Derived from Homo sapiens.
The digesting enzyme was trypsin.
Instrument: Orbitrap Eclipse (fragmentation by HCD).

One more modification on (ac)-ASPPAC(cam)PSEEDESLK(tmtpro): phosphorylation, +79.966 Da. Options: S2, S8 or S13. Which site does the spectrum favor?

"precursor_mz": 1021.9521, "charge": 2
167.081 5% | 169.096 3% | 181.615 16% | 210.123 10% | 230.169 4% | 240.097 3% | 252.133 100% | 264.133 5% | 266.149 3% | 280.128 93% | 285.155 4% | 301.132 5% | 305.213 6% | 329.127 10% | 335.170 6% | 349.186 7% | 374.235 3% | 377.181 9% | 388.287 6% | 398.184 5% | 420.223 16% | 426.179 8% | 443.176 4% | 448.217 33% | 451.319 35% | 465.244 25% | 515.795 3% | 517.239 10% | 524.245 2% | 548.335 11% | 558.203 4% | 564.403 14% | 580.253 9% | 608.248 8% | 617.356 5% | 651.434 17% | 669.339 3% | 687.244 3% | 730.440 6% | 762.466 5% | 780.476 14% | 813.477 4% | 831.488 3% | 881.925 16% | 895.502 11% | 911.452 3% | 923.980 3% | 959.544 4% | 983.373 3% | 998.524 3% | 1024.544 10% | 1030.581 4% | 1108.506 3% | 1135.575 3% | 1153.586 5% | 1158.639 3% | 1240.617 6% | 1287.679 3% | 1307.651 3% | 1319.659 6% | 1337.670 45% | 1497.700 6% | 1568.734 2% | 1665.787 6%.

The answer is S2, corresponding to (ac)-AS(ph)PPAC(cam)PSEEDESLK(tmtpro). The signal assigned to y13^2+ at 881.925, y9 at 1337.670 and y10 at 1497.700 is compatible with S2 and not with S8. Ion(s) y3 at 651.434, y13^2+ at 881.925 and y9 at 1337.670: match for S2, no match for S13.

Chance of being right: 99%
What each peak is: internal-PA 169.096, internal-PPA 266.149, b3-H3PO4 280.128, intact tag 305.213, internal-PAC(cam) 329.127, b4-H3PO4 377.181, internal-PPAC(cam) 426.179, internal-PSEE 443.176, b5-H3PO4 448.217, y1 451.319, internal-PSEED 558.203, y2 564.403, b6-H3PO4 608.248, y3 651.434, y9^2+ 669.339, internal-PSEEDE 687.244, y4-H2O 762.466, y4 780.476, y13^2+ 881.925, y5 895.502, y6 1024.544, y7-H2O 1135.575, y7 1153.586, y8 1240.617, y9-H2O 1319.659, y9 1337.670, y10 1497.700, y11 1568.734, y12 1665.787